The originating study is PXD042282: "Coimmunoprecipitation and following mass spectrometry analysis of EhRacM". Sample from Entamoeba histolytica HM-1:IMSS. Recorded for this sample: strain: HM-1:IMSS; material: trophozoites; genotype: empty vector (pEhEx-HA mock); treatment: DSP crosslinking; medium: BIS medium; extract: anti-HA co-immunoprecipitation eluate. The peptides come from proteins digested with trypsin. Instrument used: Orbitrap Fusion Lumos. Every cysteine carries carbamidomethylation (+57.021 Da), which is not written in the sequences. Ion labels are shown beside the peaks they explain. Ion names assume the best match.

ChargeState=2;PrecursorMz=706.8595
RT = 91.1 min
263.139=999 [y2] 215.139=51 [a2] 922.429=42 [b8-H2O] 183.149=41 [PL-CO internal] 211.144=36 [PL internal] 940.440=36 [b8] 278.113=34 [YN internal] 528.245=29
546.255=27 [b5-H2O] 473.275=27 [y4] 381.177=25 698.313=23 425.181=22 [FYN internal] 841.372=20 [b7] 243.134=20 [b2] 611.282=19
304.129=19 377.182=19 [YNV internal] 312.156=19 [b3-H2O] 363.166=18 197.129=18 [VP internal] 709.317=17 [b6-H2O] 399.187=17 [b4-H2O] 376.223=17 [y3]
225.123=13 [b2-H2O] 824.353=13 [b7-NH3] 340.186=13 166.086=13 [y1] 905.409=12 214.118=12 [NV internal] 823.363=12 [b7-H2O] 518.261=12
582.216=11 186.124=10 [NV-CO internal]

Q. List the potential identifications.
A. ELSSFYNVPLPF, probability 99%

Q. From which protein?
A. Malate dehydrogenase, putative (EHI_165350, C4M213), residues 354 to 365 (other genes whose proteins hold it: 1).

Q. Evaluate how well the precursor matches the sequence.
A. The computed m/z is 706.8585; the error is therefore +1.5 ppm.

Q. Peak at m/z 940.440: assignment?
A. At m/z 940.440 the ion is b8, which denotes the first 8 residues (ELSSFYNV), charge 1+.

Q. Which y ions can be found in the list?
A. y1, y2, y3 and y4.